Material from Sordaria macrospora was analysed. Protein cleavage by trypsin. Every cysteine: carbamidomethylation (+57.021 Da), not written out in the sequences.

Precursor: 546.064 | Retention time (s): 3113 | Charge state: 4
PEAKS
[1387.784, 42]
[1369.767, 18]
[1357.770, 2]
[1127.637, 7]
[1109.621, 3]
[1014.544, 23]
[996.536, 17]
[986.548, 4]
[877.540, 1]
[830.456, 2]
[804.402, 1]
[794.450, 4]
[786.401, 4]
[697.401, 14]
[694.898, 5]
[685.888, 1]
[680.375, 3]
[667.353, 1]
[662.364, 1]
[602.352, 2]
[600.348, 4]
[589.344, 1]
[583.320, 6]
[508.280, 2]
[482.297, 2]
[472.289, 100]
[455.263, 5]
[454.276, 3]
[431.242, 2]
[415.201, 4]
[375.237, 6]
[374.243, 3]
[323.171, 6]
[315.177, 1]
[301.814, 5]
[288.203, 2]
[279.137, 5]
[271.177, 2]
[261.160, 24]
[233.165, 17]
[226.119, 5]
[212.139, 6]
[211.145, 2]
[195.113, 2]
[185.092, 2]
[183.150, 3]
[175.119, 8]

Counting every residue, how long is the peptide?
Length: 19 residues.

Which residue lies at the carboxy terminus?
That is arginine (R).

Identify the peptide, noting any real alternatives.
1. FLLPIHRPQTPSPPQPSLR (prob. 0.99)

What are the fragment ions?
y1 175.119, y2 288.203, y3 375.237, y4 472.289, y5 600.348, y6 697.401, y7 794.450, b2 261.160, b3 374.243, b7 877.540, b10 2+ 602.352, b12 1387.784, y2-NH3 271.177, y4-H2O 454.276, y4-NH3 455.263, y5-NH3 583.320, y6-NH3 680.375, b12-H2O 1369.767, b12-NH3 2+ 685.888, a2 233.165, int LP-CO 183.150, int PS 185.092, int PP 195.113, int LP 211.145, int PQ 226.119, int PPQ 323.171

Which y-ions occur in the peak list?
y1, y2, y3, y4, y5, y6 and y7.

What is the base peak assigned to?
The peak at m/z 472.289 comes from y4, that is, the last 4 residues (PSLR), charge 1+.